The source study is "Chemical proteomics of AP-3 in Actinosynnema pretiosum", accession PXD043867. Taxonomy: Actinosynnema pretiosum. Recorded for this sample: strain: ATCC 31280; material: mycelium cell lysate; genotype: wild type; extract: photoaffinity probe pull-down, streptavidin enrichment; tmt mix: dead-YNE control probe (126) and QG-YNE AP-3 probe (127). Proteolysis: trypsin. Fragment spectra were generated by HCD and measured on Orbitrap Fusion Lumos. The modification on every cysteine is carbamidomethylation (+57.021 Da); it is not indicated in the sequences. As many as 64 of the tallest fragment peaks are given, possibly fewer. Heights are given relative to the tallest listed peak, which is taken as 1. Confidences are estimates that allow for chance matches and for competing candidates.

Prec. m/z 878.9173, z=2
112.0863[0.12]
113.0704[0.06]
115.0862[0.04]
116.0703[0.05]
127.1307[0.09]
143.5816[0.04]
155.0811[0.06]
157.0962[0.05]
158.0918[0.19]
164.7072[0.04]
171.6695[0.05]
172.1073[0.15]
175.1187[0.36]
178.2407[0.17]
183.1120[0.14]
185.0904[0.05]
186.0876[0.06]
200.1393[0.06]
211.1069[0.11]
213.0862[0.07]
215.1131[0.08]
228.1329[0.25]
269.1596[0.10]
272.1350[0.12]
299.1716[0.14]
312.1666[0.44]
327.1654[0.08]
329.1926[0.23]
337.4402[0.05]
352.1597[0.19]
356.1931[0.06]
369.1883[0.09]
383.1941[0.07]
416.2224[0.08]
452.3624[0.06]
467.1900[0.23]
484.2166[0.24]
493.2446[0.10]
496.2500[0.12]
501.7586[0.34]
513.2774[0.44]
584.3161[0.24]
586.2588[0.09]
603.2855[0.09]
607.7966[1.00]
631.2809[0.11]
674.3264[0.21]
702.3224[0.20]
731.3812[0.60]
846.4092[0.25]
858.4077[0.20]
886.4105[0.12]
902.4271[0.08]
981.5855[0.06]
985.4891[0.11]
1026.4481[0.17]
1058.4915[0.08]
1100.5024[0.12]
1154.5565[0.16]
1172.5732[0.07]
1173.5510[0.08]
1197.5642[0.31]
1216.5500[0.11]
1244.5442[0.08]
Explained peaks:
y1 +R 175.1187
y3 +PG 329.1926
y4 +S 416.2224
y5 +P 513.2774
y6 +A 584.3161
y7 +F 731.3812
y8 +D 846.4092
y9++ +R 501.7586
y11++ +PD 607.7966
b2 +LN 228.1329
b3 +A 299.1716
b9 1026.4481
b11 +FA 1244.5442
y1-NH3 158.0918
y2-NH3 215.1131
y3-NH3 312.1666
y5-NH3 496.2500
y9-NH3 985.4891
y9-NH3++ 493.2446
y10-NH3 1100.5024
y11-NH3 1197.5642
b2-NH3 211.1069
a2 200.1393
a11 1216.5500
int. PG 155.0811
int. PS-CO 157.0962
int. PS 185.0904
int. NA 186.0876
int. DP 213.0862
int. DR 272.1350
int. PDR 369.1883
int. DPDR 484.2166
int. PDRDF 631.2809
int. PDRDFA 702.3224
immonium R-NH3 112.0863
Hits:
1. LNAEDPDRDFAPSPGR	firm
Theoretical neutral mass: 1755.8176 Da; Mass error: +1.4 ppm; Bonds covered: 11 of 15; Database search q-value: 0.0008; Residues whose order the peaks leave open: L1-N2, E4-D5, P6-D7, P14-G15